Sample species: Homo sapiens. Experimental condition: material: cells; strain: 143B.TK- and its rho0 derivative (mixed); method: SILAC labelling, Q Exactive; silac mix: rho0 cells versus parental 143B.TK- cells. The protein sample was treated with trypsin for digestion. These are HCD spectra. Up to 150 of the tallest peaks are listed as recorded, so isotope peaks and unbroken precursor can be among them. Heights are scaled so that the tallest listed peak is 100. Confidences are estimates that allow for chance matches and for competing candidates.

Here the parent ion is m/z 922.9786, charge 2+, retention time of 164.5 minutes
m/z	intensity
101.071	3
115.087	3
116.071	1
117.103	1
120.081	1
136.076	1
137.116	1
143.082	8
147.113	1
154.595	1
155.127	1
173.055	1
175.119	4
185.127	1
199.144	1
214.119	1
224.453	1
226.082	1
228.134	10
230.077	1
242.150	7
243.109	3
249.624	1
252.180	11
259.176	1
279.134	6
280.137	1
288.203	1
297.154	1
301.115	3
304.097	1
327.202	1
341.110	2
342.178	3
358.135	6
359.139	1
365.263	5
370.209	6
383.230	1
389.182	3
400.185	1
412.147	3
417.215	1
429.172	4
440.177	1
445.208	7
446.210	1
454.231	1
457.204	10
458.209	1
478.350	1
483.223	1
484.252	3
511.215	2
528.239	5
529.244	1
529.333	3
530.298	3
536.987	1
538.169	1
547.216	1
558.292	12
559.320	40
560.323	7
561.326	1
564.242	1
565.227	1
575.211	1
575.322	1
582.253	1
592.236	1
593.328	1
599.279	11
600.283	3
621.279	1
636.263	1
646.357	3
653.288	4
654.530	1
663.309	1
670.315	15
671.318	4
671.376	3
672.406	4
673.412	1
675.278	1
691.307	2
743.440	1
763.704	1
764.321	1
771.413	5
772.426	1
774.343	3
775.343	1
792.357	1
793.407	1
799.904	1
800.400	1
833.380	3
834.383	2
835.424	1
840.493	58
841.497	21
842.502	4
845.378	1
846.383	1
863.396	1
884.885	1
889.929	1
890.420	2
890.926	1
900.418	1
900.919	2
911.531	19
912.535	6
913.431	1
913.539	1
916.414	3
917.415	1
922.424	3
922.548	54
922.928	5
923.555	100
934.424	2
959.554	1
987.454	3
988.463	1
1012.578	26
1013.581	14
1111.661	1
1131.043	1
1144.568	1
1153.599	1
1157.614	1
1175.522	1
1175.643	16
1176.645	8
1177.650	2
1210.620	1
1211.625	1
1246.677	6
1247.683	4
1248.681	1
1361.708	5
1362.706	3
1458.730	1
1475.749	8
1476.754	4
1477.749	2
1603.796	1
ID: (carb)-VVQNDAYTAPALPSSIR
Certainty: 99%
Modified residues: carbamylation on the N-terminus
Matched intensity: 57%
Backbone bonds with an ion: 14 of 16
Protein: Polymerase delta-interacting protein 3 (POLDIP3, Q9BY77)
Observed mass: 1843.943 Da
Peak assignments: y1 = 175.119, y2 = 288.203, y5 = 559.320, y6 = 672.406, y7 = 743.440, y8 = 840.493, y9 = 911.531, y10 = 1012.578, y11 = 1175.643, y12 = 1246.677, y13 = 1361.708, y14 = 1475.749, y15 = 1603.796, b1 = 143.082, b2 = 242.150, b3 = 370.209, b4 = 484.252, b5 = 599.279, b6 = 670.315, b7 = 833.380, b8 = 934.424, y14-17 = 1458.730, y15-18(2+) = 793.407, b5-17 = 582.253, b6-17 = 653.288, b8-18 = 916.414, b9-18 = 987.454, a1 = 115.087, int. AL = 185.127, int. VQ = 228.134, int. ND = 230.077, int. QN = 243.109, int. NDA = 301.115, int. VQN = 342.178, int. QND = 358.135, int. QNDA = 429.172, int. VQND = 457.204, imm. Q = 101.071, imm. Y = 136.076, int. QND iso1 = 359.139, int. VQND iso1 = 458.209, y5 iso1 = 560.323, y5 iso2 = 561.326, b5 iso1 = 600.283, b6 iso1 = 671.318, y6 iso1 = 673.412, b7 iso1 = 834.383, y8 iso1 = 841.497, y8 iso2 = 842.502, y9 iso1 = 912.535, y9 iso2 = 913.539, b8-18 iso1 = 917.415, b9-18 iso1 = 988.463, y10 iso1 = 1013.581, y11 iso1 = 1176.645, y11 iso2 = 1177.650, y12 iso1 = 1247.683, y12 iso2 = 1248.681, y13 iso1 = 1362.706, y14 iso1 = 1476.754, y14 iso2 = 1477.749